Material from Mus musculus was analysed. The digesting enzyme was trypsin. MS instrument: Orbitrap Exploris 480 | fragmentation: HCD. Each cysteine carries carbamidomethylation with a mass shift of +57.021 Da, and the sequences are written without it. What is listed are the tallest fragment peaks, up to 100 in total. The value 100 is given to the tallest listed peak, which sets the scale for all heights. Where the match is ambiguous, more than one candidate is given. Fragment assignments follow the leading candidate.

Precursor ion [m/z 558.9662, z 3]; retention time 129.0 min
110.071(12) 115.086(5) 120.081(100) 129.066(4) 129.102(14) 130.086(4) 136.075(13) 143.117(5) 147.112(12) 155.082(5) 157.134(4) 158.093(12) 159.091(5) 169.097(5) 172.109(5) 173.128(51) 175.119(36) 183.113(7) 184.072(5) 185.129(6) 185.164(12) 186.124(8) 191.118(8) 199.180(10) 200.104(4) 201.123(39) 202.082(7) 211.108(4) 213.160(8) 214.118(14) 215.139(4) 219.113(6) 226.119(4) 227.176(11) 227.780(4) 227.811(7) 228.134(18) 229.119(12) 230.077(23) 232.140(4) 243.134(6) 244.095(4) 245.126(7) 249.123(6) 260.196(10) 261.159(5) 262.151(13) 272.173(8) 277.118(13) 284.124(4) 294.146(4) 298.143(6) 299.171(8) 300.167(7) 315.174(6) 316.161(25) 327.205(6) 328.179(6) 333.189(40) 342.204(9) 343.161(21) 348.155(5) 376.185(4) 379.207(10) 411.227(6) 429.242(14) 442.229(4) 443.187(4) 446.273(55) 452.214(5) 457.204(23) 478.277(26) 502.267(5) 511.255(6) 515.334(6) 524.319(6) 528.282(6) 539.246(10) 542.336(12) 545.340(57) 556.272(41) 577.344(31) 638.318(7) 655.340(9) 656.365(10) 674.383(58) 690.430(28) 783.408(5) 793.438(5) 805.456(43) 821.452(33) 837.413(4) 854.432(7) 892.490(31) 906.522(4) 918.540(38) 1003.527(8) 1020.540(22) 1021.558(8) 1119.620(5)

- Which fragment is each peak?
  175.12 is y1 +R, 262.15 is y2 +S, 333.19 is y3 +A, 446.27 is y4 +L, 545.34 is y5 +V, 674.38 is y6 +E, 821.45 is y7 +F, 411.23 is y7++, 892.49 is y8 +A, 1020.54 is y9 +Q, 1119.62 is y10 +V, 230.08 is b2 +ND, 343.16 is b3 +I, 457.20 is b4 +N, 556.27 is b5 +V, 655.34 is b6 +V, 854.43 is b8 +QA, 158.09 is y1-NH3, 245.13 is y2-NH3, 315.17 is y3-H2O, 316.16 is y3-NH3, 429.24 is y4-NH3, 1003.53 is y9-NH3, 502.27 is y9-NH3++, 539.25 is b5-NH3, 638.32 is b6-NH3, 837.41 is b8-NH3, 202.08 is a2, 157.13 is internal-LA-CO, 172.11 is internal-QA-CO, 185.13 is internal-LA, 185.16 is internal-VL-CO, 186.12 is internal-NV-CO, 191.12 is internal-AF-CO, 200.10 is internal-QA, 201.12 is internal-DI-CO, 213.16 is internal-VL, 214.12 is internal-NV, 219.11 is internal-AF, 228.13 is internal-IN, 229.12 is internal-DI, 249.12 is internal-FE-CO, 277.12 is internal-FE, 299.17 is internal-VQA, 327.21 is internal-INV, 342.20 is internal-EVL, 348.16 is internal-AFE, 376.19 is internal-FEV, 442.23 is internal-DINV, 120.08 is F immonium

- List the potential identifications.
  NDINVVQAFEVLASR [confident, 99%]

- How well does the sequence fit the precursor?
  The calculated m/z equals 558.9652; accordingly, the error equals +1.8 ppm.